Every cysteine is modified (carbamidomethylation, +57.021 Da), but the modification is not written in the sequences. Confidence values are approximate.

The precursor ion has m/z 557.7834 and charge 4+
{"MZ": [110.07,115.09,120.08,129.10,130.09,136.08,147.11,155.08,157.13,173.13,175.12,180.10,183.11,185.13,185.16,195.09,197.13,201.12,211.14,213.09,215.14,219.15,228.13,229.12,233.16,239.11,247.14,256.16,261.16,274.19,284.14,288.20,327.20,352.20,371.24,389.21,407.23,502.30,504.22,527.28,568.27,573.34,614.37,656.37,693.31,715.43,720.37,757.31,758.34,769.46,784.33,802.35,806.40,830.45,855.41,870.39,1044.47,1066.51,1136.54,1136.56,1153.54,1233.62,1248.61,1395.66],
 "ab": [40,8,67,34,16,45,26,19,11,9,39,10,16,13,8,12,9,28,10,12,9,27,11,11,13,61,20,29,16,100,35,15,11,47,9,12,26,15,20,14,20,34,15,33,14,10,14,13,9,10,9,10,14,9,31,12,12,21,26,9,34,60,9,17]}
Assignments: y1 at 175.12 | y2 at 274.19 | y3 at 389.21 | y4 at 502.30 | y5 at 573.34 | y6 at 720.37 | b2 at 239.11 | b3 at 352.20 | b8 at 855.41 | b10 at 1066.51 | b11 at 1153.54 | b13 at 1395.66 | y6-CH4SO at 656.37 | y7-CH4SO at 769.46 | b11-H2O++ at 568.27 | b12-H2O at 1248.61 | internal PPHGD at 504.22 | immonium H at 110.07
Peptide candidates:
1. THLPPHGDPNSLEIM(ox)ALDVR (99%)
PTMs: oxidation on M15
Elemental formula: C96H154N28O31S
Theoretical neutral mass: 2227.1056 Da
Share of listed intensity explained: 41%
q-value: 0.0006
Neutral mass: 2227.104 Da
Order not shown by the fragments: T1-H2, P4-D8, P9-N10, L12-E13

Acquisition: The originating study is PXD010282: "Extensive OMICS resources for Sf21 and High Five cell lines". Species in the dataset: Spodoptera frugiperda and Trichoplusia ni. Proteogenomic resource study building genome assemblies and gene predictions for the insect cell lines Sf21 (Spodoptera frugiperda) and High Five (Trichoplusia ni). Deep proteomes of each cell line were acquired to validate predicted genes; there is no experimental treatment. Sample details: strain: Sf21; material: cells; extract: tryptic peptides, high pH reversed-phase prefractionated; method: MaxQuant Andromeda peak list, HCD FTMS. The peptides result from digestion with trypsin. Charge deconvolution was applied to those fragments whose charge was readable.